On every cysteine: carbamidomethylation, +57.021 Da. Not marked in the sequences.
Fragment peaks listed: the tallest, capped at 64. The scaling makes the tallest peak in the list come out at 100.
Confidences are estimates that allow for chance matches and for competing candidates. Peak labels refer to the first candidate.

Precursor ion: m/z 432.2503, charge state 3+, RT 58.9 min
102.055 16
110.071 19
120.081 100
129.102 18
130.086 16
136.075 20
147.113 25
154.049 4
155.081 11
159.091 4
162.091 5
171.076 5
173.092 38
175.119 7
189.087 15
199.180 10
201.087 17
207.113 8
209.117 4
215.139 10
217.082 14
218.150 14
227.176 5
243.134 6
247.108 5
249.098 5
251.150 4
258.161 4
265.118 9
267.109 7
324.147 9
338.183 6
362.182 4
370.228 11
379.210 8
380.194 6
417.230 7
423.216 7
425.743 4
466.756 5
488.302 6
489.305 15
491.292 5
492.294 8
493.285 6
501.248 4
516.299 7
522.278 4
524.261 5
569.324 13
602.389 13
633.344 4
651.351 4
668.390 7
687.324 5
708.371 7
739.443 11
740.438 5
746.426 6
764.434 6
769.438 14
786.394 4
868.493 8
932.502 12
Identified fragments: 102.055 -> immonium E; 110.071 -> immonium H; 129.102 -> y1-H2O; 130.086 -> y1-NH3; 147.113 -> y1; 173.092 -> a2; 201.087 -> b2; 218.150 -> y2; 338.183 -> b6-H2O 2+; 362.182 -> internal LEH-H2O; 370.228 -> y7 2+; 380.194 -> internal LEH; 425.743 -> y8-H2O 2+; 489.305 -> y5; 491.292 -> y9 2+; 602.389 -> y6; 739.443 -> y7; 868.493 -> y8
Putative IDs:
#1 AELLEHLGTIAK (0.99)
Calculated mass: 1293.7293 Da; Bond coverage: 8 of 11; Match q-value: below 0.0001; Protein: Heat shock protein 75, putative (TGME49_292920, A0A125YFW3); Location: 245-256; Stretches of unproven order: A1-E2, G8-I10
Looks chimeric with: RIM(ox)VATDLFGR (3+, m/z 432.24): 175.119 -> y1; 379.210 -> y3; 417.230 -> b3; 492.294 -> y4; 516.299 -> b4; 708.371 -> y6

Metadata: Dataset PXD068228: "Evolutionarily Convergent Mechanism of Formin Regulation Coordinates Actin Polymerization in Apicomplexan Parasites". Organism of origin: Toxoplasma gondii ME49. Experimental condition: strain: ME49; extract: in-gel tryptic digest. Digestion: trypsin. For these measurements the instrument was Orbitrap Eclipse.